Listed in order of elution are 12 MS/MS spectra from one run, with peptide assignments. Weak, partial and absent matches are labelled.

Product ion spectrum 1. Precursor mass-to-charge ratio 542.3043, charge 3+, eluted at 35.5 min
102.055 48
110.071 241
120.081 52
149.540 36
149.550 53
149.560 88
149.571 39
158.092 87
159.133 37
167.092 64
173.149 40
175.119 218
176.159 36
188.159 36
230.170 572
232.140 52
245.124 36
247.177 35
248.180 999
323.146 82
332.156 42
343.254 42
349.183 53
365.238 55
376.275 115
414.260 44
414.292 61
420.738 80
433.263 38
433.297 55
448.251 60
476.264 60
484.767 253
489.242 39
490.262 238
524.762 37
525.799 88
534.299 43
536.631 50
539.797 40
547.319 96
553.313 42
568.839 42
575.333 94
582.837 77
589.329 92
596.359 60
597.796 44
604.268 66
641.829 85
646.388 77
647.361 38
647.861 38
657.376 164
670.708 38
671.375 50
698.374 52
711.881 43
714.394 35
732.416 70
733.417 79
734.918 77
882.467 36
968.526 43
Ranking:
* [+229.1629]-LAQDGAH[+57.0215]VVVSSR | fairly confident, 90%
Error: +0.9 ppm
Share of listed intensity explained: 47%
Cleavages seen: 10 of 12
Observed mass: 1623.891 Da
Labelled peaks:
m/z 175.12: y1
m/z 349.18: y3
m/z 448.25: y4
m/z 547.32: y5
m/z 646.39: y6
m/z 420.74: y7^2
m/z 968.53: y9
m/z 484.77: y9^2
m/z 641.83: y12^2
m/z 343.25: b1
m/z 414.29: b2
m/z 657.38: b4
m/z 714.39: b5
m/z 490.26: b7^2
m/z 539.80: b8^2
m/z 589.33: b9^2
m/z 158.09: y1-17
m/z 245.12: y2-17
m/z 332.16: y3-17
m/z 597.80: y11-17^2
m/z 536.63: prec-17^3
m/z 323.15: internal-GAH[+57.0215]
m/z 110.07: H immonium
m/z 230.17: tag ion

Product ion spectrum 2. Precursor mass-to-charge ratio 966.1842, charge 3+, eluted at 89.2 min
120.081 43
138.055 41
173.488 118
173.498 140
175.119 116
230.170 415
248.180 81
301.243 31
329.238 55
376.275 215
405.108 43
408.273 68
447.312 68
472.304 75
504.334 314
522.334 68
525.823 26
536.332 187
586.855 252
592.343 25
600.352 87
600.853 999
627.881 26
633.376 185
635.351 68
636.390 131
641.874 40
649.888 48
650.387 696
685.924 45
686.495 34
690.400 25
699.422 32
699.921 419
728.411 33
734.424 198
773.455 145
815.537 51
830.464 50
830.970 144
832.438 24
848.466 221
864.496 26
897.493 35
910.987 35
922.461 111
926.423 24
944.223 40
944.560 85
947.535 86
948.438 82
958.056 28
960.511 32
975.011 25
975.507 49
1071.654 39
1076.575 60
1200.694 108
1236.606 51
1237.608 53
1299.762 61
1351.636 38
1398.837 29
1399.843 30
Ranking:
* [+229.1629]-VK[+229.1629]EQQEVVFN[+0.9840]C[+57.0215]EVNTEGAK[+229.1629] | confident, 99%
Error: +1.8 ppm
Share of listed intensity explained: 75%
Cleavages seen: 18 of 18
Observed mass: 2895.531 Da
Labelled peaks:
m/z 376.28: y1
m/z 447.31: y2
m/z 504.33: y3
m/z 633.38: y4
m/z 734.42: y5
m/z 848.47: y6
m/z 947.54: y7
m/z 1076.58: y8
m/z 1236.61: y9
m/z 1351.64: y10
m/z 329.24: b1
m/z 686.50: b2
m/z 815.54: b3
m/z 408.27: b3^2
m/z 472.30: b4^2
m/z 1071.65: b5
m/z 536.33: b5^2
m/z 1200.69: b6
m/z 600.85: b6^2
m/z 1299.76: b7
m/z 650.39: b7^2
m/z 1398.84: b8
m/z 699.92: b8^2
m/z 773.46: b9^2
m/z 830.97: b10^2
m/z 910.99: b11^2
m/z 975.51: b12^2
m/z 830.46: y6-18
m/z 592.34: b6-17^2
m/z 641.87: b7-17^2
m/z 301.24: a1
m/z 960.51: prec-17^3
m/z 405.11: internal-N[+0.9840]C[+57.0215]E
m/z 120.08: F immonium
m/z 230.17: tag ion
m/z 1237.61: y9 13C
m/z 1399.84: b8 13C

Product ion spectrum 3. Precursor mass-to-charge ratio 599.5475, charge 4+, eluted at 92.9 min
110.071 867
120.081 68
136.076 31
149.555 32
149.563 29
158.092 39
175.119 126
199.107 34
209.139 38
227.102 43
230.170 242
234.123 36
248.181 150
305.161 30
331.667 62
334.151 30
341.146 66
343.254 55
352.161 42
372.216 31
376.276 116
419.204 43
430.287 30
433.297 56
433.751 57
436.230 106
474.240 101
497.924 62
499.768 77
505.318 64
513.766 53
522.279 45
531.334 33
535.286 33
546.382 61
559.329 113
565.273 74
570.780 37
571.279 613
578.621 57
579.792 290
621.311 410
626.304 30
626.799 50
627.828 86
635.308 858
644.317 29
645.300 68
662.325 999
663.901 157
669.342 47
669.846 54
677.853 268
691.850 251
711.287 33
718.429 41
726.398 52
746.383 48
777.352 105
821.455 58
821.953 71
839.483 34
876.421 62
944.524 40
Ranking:
* [+229.1629]-LSELH[+57.0215]C[+57.0215]DQLHVDPENFR | leaning, 75%
* other | doubtful, 25%
Observed mass: 2394.161 Da
Labelled peaks:
m/z 175.12: y1
m/z 436.23: y3
m/z 565.27: y4
m/z 662.33: y5
m/z 331.67: y5^2
m/z 777.35: y6
m/z 876.42: y7
m/z 343.25: b1
m/z 430.29: b2
m/z 559.33: b3
m/z 433.75: b5^2
m/z 513.77: b6^2
m/z 571.28: b7^2
m/z 635.31: b8^2
m/z 691.85: b9^2
m/z 578.62: b12^3
m/z 158.09: y1-17
m/z 305.16: y2-17
m/z 419.20: y3-17
m/z 644.32: y5-18
m/z 645.30: y5-17
m/z 626.30: b8-18^2
m/z 626.80: b8-17^2
m/z 531.33: a3
m/z 199.11: internal-PE-28
m/z 227.10: internal-PE
m/z 341.15: internal-PEN
m/z 352.16: internal-HVD
m/z 110.07: H immonium
m/z 120.08: F immonium
m/z 230.17: tag ion

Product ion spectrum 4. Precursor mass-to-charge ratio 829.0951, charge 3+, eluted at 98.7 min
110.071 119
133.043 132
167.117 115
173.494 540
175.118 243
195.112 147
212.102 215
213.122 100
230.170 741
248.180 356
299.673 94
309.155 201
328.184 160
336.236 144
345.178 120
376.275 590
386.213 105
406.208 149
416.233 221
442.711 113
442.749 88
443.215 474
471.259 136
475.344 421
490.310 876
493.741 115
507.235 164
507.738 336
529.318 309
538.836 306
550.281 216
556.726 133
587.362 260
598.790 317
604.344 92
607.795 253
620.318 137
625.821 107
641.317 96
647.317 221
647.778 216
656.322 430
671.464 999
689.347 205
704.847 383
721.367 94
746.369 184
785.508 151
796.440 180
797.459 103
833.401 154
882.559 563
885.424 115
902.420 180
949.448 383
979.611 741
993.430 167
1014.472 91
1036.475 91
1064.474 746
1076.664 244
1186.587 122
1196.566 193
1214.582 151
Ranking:
* [+229.1629]-ADS[+79.9663]REDEISPPPPNPVVK[+229.1629] | fairly confident, 95%
Error: -1.3 ppm
Share of listed intensity explained: 60%
Cleavages seen: 10 of 17
Observed mass: 2484.263 Da
Labelled peaks:
m/z 376.28: y1
m/z 475.34: y2
m/z 671.46: y4
m/z 336.24: y4^2
m/z 785.51: y5
m/z 882.56: y6
m/z 979.61: y7
m/z 490.31: y7^2
m/z 1076.66: y8
m/z 538.84: y8^2
m/z 587.36: y9^2
m/z 416.23: b2
m/z 556.73: b7^2
m/z 885.42: b6-98
m/z 443.22: b6-98^2
m/z 1014.47: b7-98
m/z 507.74: b7-98^2
m/z 1214.58: b9-98
m/z 607.80: b9-98^2
m/z 647.78: b9-18^2
m/z 656.32: b10-98^2
m/z 704.85: b11-98^2
m/z 796.44: prec-98^3
m/z 167.12: internal-PP-28
m/z 195.11: internal-PP
m/z 212.10: internal-PN
m/z 309.16: internal-PPN
m/z 406.21: internal-PPPN
m/z 604.34: internal-PPNPVV
m/z 230.17: tag ion

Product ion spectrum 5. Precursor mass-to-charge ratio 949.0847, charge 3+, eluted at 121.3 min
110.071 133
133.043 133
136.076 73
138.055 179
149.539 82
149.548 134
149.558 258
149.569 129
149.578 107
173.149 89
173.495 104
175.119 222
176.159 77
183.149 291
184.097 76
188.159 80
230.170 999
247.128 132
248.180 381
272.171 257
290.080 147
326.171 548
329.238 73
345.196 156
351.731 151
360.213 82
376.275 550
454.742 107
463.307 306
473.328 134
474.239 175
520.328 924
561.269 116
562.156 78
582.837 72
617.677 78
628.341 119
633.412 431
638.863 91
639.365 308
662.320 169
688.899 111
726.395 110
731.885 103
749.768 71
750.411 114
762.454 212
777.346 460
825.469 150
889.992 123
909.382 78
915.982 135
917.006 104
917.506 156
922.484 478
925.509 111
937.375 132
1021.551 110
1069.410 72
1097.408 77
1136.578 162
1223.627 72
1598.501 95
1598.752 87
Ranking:
* [+229.1629]-DESTDC[+57.0215]C[+57.0215]GDNDPIDVC[+57.0215]EIGSK[+229.1629] with an M+1 precursor | confident, 99%
Share of listed intensity explained: 52%
Cleavages seen: 15 of 20
Observed mass: 2844.232 Da (M+1 peak)
Labelled peaks:
m/z 376.28: y1
m/z 463.31: y2
m/z 520.33: y3
m/z 633.41: y4
m/z 762.45: y5
m/z 922.48: y6
m/z 1021.55: y7
m/z 1136.58: y8
m/z 345.20: b1
m/z 474.24: b2
m/z 561.27: b3
m/z 662.32: b4
m/z 777.35: b5
m/z 937.38: b6
m/z 1097.41: b7
m/z 909.38: a6
m/z 1069.41: a7
m/z 326.17: internal-DPI
m/z 133.04: C(cam) immonium
m/z 230.17: tag ion

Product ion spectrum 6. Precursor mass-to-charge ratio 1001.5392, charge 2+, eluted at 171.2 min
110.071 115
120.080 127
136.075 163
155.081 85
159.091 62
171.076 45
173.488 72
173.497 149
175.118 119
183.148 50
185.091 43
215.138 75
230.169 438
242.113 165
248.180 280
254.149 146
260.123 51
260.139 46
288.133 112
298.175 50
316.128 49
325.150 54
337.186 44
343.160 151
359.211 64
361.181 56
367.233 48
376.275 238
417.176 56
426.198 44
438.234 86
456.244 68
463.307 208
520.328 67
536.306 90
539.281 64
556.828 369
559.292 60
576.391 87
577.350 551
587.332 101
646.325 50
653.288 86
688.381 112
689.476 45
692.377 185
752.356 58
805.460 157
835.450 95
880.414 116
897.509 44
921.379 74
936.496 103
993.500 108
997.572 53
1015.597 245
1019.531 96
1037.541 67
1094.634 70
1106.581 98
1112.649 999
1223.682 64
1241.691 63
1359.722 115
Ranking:
* TSATLTWEPPLLDGGSK[+229.1629] | confident, 99%
Error: +0.8 ppm
Share of listed intensity explained: 57%
Cleavages seen: 10 of 16
Observed mass: 2001.064 Da
Labelled peaks:
m/z 376.28: y1
m/z 463.31: y2
m/z 520.33: y3
m/z 577.35: y4
m/z 692.38: y5
m/z 805.46: y6
m/z 1015.60: y8
m/z 1112.65: y9
m/z 556.83: y9^2
m/z 1241.69: y10
m/z 260.12: b3
m/z 1094.63: y9-18
m/z 1223.68: y10-18
m/z 171.08: b2-18
m/z 242.11: b3-18
m/z 343.16: b4-18
m/z 456.24: b5-18
m/z 215.14: internal-TL
m/z 260.14: internal-TW-28
m/z 288.13: internal-TW
m/z 316.13: internal-WE
m/z 417.18: internal-TWE
m/z 536.31: internal-PPLLD
m/z 159.09: W immonium
m/z 230.17: tag ion

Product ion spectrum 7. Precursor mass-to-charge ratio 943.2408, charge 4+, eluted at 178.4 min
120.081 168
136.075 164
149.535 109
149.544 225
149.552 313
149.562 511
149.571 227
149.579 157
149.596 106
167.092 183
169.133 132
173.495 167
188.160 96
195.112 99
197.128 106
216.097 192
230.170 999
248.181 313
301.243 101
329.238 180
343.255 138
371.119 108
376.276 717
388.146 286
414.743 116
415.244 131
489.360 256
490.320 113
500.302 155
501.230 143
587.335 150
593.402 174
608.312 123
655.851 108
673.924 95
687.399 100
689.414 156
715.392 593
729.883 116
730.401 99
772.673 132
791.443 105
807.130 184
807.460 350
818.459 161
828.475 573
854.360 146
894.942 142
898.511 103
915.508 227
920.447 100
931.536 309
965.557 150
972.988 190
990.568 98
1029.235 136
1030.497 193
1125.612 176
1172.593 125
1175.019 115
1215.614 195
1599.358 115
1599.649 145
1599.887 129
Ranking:
* [+229.1629]-AAQSQLSQGDLVVAIDGVNTDTMTH[+57.0215]LEAQNK[+229.1629] | leaning, 75%
* other | doubtful, 25%
Observed mass: 3768.934 Da
Labelled peaks:
m/z 376.28: y1
m/z 490.32: y2
m/z 689.41: y4
m/z 818.46: y5
m/z 931.54: y6
m/z 1125.61: y7
m/z 729.88: y10^2
m/z 894.94: y13^2
m/z 972.99: y15^2
m/z 1030.50: y16^2
m/z 500.30: b3
m/z 587.34: b4
m/z 715.39: b5
m/z 828.48: b6
m/z 915.51: b7
m/z 1215.61: b10
m/z 687.40: a5
m/z 388.15: internal-SQGD
m/z 230.17: tag ion

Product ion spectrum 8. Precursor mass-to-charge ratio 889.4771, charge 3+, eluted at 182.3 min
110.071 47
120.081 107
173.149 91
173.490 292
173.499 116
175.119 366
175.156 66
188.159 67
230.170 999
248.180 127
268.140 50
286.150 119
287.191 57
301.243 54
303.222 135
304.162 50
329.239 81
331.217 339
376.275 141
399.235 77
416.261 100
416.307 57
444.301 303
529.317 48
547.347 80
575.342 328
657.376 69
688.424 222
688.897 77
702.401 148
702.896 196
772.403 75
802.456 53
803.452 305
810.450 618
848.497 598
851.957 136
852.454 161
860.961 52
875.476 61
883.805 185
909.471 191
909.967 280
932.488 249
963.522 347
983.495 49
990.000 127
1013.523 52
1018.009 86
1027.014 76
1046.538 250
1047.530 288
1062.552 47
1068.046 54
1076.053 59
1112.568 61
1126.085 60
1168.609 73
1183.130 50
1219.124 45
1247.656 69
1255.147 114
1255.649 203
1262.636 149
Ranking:
* [+229.1629]-TLMLN[+0.9840]EDK[+229.1629]PSDDFSVVLQR | confident, 99%
Error: +2.1 ppm
Share of listed intensity explained: 73%
Cleavages seen: 14 of 18
From protein: Sarcalumenin (SRL, F1RK48)
Observed mass: 2665.409 Da
Labelled peaks:
m/z 175.12: y1
m/z 416.26: y3
m/z 848.50: y7
m/z 963.52: y8
m/z 1262.64: y11
m/z 810.45: y12^2
m/z 990.00: y15^2
m/z 1046.54: y16^2
m/z 1168.61: y18^2
m/z 331.22: b1
m/z 444.30: b2
m/z 575.34: b3
m/z 688.42: b4
m/z 803.45: b5
m/z 932.49: b6
m/z 1047.53: b7
m/z 702.90: b8^2
m/z 852.45: b11^2
m/z 909.97: b12^2
m/z 983.50: b13^2
m/z 1027.01: b14^2
m/z 1126.09: b16^2
m/z 286.15: y2-17
m/z 399.24: y3-17
m/z 1018.01: b14-18^2
m/z 1068.05: b15-17^2
m/z 303.22: a1
m/z 416.31: a2
m/z 547.35: a3
m/z 883.81: prec-17^3
m/z 657.38: internal-DK[+229.1629]PS
m/z 120.08: F immonium
m/z 230.17: tag ion

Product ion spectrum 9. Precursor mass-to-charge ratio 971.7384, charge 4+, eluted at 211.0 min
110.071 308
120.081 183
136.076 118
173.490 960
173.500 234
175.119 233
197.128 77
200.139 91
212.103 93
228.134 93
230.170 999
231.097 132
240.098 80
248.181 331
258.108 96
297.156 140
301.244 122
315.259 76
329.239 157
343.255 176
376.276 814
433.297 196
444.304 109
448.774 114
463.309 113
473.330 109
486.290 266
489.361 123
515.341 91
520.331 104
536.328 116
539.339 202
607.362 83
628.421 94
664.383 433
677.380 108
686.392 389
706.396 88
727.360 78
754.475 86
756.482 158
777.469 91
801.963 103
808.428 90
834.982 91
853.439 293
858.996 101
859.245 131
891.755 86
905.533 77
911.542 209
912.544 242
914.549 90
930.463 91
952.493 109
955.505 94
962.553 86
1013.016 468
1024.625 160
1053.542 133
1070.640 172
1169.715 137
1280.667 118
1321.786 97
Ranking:
* [+229.1629]-VLEDPSDDTK[+229.1629]GFFDPNTHENLTYMQLLER with an M+1 precursor | fairly confident, 85%
* other | doubtful, 15%
Share of listed intensity explained: 30%
Cleavages seen: 9 of 28
Observed mass: 3882.924 Da (M+1 peak)
Labelled peaks:
m/z 175.12: y1
m/z 952.49: y7
m/z 1053.54: y8
m/z 1280.67: y10
m/z 329.24: b1
m/z 686.39: b4
m/z 808.43: b11^2
m/z 955.51: b13^2
m/z 1013.02: b14^2
m/z 301.24: a1
m/z 110.07: H immonium
m/z 120.08: F immonium
m/z 136.08: Y immonium
m/z 230.17: tag ion

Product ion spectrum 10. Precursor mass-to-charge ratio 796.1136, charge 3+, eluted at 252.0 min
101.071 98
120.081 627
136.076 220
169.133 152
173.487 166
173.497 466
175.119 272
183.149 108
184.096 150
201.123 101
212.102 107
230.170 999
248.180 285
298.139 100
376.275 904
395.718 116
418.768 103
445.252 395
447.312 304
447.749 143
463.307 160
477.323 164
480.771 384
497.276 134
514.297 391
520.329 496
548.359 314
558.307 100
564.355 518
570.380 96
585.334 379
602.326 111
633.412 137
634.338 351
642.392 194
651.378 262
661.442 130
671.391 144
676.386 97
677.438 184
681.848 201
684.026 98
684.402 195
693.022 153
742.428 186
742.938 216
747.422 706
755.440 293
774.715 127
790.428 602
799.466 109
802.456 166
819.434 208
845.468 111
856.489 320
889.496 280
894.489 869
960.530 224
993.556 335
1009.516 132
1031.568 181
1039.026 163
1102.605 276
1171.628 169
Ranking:
* [+229.1629]-DFLAGGVAAAISK[+100.0160]TAVAPIER | fairly confident, 90%
Error: +3.5 ppm
Share of listed intensity explained: 32%
Cleavages seen: 13 of 20
Observed mass: 2385.319 Da
Labelled peaks:
m/z 175.12: y1
m/z 514.30: y4
m/z 585.33: y5
m/z 684.40: y6
m/z 755.44: y7
m/z 856.49: y8
m/z 1171.63: y10
m/z 676.39: b4
m/z 790.43: b6
m/z 889.50: b7
m/z 960.53: b8
m/z 1031.57: b9
m/z 1102.61: b10
m/z 497.28: y4-17
m/z 120.08: F immonium
m/z 230.17: tag ion

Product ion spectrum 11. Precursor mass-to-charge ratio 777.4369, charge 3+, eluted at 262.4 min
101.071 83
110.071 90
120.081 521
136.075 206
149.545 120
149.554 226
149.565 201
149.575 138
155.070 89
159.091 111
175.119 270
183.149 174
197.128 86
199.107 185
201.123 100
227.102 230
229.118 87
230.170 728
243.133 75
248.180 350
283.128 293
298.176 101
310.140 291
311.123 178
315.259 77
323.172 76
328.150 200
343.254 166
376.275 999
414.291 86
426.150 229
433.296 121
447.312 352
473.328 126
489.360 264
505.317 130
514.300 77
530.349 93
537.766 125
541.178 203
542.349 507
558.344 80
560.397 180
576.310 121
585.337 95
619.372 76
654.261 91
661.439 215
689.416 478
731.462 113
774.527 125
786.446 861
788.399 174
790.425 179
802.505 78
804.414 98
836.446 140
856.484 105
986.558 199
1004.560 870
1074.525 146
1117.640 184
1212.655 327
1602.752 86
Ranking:
* [+229.1629]-IAQFLSDIPETVPLSTVNR with an M+1 precursor | fairly confident, 90%
Share of listed intensity explained: 45%
Cleavages seen: 11 of 18
Observed mass: 2329.289 Da (M+1 peak)
Labelled peaks:
m/z 175.12: y1
m/z 576.31: y5
m/z 786.45: y7
m/z 986.56: y9
m/z 1212.66: y11
m/z 343.25: b1
m/z 414.29: b2
m/z 542.35: b3
m/z 689.42: b4
m/z 802.51: b5
m/z 1004.56: b7
m/z 1117.64: b8
m/z 315.26: a1
m/z 298.18: internal-TVP
m/z 310.14: internal-PET-18
m/z 328.15: internal-PET
m/z 101.07: Q immonium
m/z 120.08: F immonium
m/z 230.17: tag ion

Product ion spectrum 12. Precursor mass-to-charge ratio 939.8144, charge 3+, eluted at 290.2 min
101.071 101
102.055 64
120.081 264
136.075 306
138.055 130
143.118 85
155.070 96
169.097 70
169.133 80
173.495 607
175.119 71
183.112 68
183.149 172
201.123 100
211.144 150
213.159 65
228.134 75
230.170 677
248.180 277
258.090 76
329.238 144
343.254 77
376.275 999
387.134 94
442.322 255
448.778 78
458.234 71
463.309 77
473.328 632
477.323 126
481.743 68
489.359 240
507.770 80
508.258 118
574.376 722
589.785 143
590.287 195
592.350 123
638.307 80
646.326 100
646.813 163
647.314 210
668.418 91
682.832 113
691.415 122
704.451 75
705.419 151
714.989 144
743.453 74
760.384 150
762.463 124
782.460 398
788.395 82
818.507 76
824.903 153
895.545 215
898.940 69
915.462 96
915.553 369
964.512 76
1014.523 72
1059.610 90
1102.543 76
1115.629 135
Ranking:
* [+229.1629]-VRGQDYDDLLDEFMQAVTDK[+229.1629] with an M+1 precursor | fairly confident, 90%
Share of listed intensity explained: 31%
Cleavages seen: 8 of 19
Observed mass: 2816.421 Da (M+1 peak)
Labelled peaks:
m/z 376.28: y1
m/z 592.35: y3
m/z 691.42: y4
m/z 329.24: b1
m/z 589.79: b8^2
m/z 646.33: b9^2
m/z 760.38: b11^2
m/z 824.90: b12^2
m/z 101.07: Q immonium
m/z 102.06: E immonium
m/z 120.08: F immonium
m/z 136.08: Y immonium
m/z 230.17: tag ion
m/z 590.29: b8^2 13C

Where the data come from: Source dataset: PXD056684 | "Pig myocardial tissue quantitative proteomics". The biological material was derived from Sus scrofa domesticus. Sample conditions: strain: Large White; material: myocardial tissue. Digestion protease: trypsin. Spectra from Orbitrap Fusion, fragmentation method HCD.